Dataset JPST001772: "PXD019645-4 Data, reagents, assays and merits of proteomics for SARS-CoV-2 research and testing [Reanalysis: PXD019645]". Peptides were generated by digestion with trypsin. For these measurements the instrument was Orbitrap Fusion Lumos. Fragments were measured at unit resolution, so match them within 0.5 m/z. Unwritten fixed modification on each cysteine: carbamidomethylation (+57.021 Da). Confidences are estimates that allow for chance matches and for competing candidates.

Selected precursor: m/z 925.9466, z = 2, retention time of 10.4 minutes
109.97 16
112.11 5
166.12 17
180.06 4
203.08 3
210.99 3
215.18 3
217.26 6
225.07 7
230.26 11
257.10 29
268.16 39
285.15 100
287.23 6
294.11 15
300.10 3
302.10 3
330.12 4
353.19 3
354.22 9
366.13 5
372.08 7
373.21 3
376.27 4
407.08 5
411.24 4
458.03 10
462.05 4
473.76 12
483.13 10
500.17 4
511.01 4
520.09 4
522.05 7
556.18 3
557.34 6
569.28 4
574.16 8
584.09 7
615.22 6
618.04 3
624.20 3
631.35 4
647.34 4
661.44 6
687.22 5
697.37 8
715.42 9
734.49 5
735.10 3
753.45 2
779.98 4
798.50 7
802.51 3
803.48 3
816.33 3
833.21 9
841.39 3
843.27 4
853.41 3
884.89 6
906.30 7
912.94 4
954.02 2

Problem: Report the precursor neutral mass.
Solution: 1849.879 Da, found by subtracting 1.00728 from the m/z and multiplying the difference by 2.

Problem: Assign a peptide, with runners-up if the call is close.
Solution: FHSETLTEGDLVDLM[Oxidation]K
Match probability: 99%

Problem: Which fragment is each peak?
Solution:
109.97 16 immonium H
112.11 5 unknown
166.12 17 unknown
180.06 4 unknown
203.08 3 unknown
210.99 3 unknown
215.18 3 unknown
217.26 6 unknown
225.07 7 unknown
230.26 11 unknown
257.10 29 a2
268.16 39 unknown
285.15 100 b2
287.23 6 unknown
294.11 15 y2
300.10 3 unknown
302.10 3 unknown
330.12 4 unknown
353.19 3 unknown
354.22 9 b3-H2O
366.13 5 unknown
372.08 7 b3
373.21 3 unknown
376.27 4 unknown
407.08 5 y3
411.24 4 unknown
458.03 10 unknown
462.05 4 unknown
473.76 12 unknown
483.13 10 b4-H2O
500.17 4 unknown
511.01 4 unknown
520.09 4 unknown
522.05 7 unknown
556.18 3 unknown
557.34 6 unknown
569.28 4 unknown
574.16 8 a5
584.09 7 b5-H2O
615.22 6 unknown
618.04 3 unknown
624.20 3 unknown
631.35 4 unknown
647.34 4 unknown
661.44 6 unknown
687.22 5 a6
697.37 8 b6-H2O
715.42 9 b6
734.49 5 y6
735.10 3 unknown
753.45 2 unknown
779.98 4 unknown
798.50 7 unknown
802.51 3 unknown
803.48 3 unknown
816.33 3 b7
833.21 9 unknown
841.39 3 unknown
843.27 4 unknown
853.41 3 unknown
884.89 6 unknown
906.30 7 y8
912.94 4 unknown
954.02 2 unknown